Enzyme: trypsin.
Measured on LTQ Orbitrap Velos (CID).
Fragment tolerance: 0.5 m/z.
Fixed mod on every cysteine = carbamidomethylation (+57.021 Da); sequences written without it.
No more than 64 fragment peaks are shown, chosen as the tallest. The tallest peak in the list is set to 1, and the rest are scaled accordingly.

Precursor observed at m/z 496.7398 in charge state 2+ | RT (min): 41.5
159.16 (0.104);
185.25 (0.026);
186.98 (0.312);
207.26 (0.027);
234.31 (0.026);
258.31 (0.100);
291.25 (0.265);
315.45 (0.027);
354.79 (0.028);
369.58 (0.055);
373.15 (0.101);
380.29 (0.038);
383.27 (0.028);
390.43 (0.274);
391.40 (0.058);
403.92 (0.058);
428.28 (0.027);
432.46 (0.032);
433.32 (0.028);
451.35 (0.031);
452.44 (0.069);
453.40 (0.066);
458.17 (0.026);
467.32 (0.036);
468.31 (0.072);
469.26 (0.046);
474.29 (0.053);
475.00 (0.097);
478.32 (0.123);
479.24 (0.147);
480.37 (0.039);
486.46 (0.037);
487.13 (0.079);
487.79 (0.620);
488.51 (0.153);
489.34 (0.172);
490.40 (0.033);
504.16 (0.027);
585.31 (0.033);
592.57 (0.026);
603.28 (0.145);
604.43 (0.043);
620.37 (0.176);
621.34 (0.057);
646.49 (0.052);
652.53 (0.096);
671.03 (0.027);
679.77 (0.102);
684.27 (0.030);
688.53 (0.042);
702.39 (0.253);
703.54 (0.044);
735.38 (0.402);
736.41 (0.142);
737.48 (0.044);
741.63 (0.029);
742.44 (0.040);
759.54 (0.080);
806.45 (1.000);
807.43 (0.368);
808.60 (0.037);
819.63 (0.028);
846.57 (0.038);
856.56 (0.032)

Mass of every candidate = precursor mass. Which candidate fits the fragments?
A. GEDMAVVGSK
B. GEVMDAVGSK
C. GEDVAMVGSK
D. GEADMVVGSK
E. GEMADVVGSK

Option: D; peptide: GEADMVVGSK. For the b and y ions, the match counts are 14 for A, 11 for B, 12 for C, 17 for D and 14 for E.

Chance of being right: 99%
Annotation: {"806.45": "y8", "487.79": "p-H2O++", "735.38": "y7", "807.43": "y8 M+1", "186.98": "b2", "390.43": "y4", "291.25": "y3", "702.39": "b7", "620.37": "y6", "489.34": "y5", "603.28": "b6", "736.41": "y7 M+1", "159.16": "a2", "373.15": "b4", "258.31": "b3", "468.31": "y9++", "391.40": "y4 M+1", "621.34": "y6 M+1", "703.54": "b7 M+1", "604.43": "b6 M+1", "490.40": "y5 M+1", "585.31": "b6-H2O", "684.27": "b7-H2O", "504.16": "b5", "234.31": "y2"}